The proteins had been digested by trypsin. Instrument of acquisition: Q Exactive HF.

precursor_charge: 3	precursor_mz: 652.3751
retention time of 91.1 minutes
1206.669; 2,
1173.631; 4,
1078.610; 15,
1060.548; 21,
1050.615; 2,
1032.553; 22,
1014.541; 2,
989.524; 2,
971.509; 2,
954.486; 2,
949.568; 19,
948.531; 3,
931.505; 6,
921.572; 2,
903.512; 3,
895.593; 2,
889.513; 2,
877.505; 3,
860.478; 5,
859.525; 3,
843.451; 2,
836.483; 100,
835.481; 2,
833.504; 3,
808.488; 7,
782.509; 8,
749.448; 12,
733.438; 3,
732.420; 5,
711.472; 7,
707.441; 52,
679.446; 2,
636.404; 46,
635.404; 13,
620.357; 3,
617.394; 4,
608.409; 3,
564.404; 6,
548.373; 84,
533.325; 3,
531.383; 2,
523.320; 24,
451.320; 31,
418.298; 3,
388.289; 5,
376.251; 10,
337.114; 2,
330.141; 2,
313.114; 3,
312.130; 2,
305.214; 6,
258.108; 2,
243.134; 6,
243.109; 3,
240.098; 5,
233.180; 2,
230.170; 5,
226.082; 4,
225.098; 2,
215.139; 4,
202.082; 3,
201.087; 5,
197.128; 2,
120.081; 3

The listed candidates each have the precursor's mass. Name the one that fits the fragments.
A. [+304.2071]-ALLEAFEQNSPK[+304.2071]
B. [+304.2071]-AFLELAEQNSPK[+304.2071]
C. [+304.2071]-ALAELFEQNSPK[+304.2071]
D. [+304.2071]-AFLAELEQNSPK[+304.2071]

[+304.2071]-AFLAELEQNSPK[+304.2071], listed as D. Matched b and y ion counts: 9 for A, 11 for B, 9 for C and 13 for D.

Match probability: 99%
Explained peaks:
836.483	b5
548.373	y2
707.441	b4
636.404	b3
451.320	y1
523.320	b2
949.568	b6
1078.610	b7
635.404	y3
749.448	y4
376.251	b1
808.488	a5
305.214	tag ion
243.134	internal EL
860.478	y5-NH3
201.087	internal AE
240.098	internal EQ-H2O
732.420	y4-NH3
215.139	internal EL-CO
617.394	y3-H2O
608.409	a3
202.082	internal NS
877.505	y5
243.109	internal QN
120.081	F immonium
921.572	a6
312.130	internal QNS-H2O
989.524	y6-NH3
1206.669	b8
330.141	internal QNS
679.446	a4
258.108	internal EQ
1050.615	a7